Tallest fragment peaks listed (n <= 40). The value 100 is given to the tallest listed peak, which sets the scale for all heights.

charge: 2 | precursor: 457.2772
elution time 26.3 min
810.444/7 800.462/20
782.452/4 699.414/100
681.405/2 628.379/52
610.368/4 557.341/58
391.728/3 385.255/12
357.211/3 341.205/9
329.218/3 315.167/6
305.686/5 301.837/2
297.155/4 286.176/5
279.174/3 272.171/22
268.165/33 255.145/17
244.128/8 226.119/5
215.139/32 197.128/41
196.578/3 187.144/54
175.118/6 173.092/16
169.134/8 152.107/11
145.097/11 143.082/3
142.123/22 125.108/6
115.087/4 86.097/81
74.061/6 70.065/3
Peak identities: {"y1": 175.118, "y2": 272.171, "y3": 385.255, "y5": 557.341, "y5^2+": 279.174, "y6": 628.379, "y7": 699.414, "y8": 800.462, "b2": 215.139, "b3": 286.176, "b4": 357.211, "y2-NH3": 255.145, "y6-H2O": 610.368, "y6-H2O^2+": 305.686, "y7-H2O": 681.405, "y7-H2O^2+": 341.205, "y8-H2O": 782.452, "y8-H2O^2+": 391.728, "b2-H2O": 197.128, "b3-H2O": 268.165, "a2": 187.144, "a4": 329.218, "int. AA-CO": 115.087, "int. AA": 143.082, "int. TA-CO": 145.097, "int. TA": 173.092, "int. TAA-H2O": 226.119, "int. TAA": 244.128, "int. AATA": 315.167, "imm(P)": 70.065, "imm(T)": 74.061, "imm(L/I)": 86.097}
Suggested sequence: LTAATAIPR
Probability: 0.99
PTMs: none
Elemental formula: C40H72N12O12
Bond coverage: 7 of 8
Protein: Nucleoporin NUP37 (SMACR_12120, A0A8S8ZJ34)
Location: 545-553
Taxon: Sordaria macrospora
Measured neutral mass: 912.540 Da
Order not fixed by the main ion series: T5-A6

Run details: The analysed material came from Sordaria macrospora. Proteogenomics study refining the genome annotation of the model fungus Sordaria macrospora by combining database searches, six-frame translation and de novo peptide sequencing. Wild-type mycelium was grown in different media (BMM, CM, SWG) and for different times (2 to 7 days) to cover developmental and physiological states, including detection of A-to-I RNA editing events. Sample details: strain: R19027 (wild type); genotype: wild type; genome: PRJNA391581; material: mycelium; time: 7 days; medium: BMM liquid medium; method: trypsin digestion, pH 8. For digestion, trypsin was used.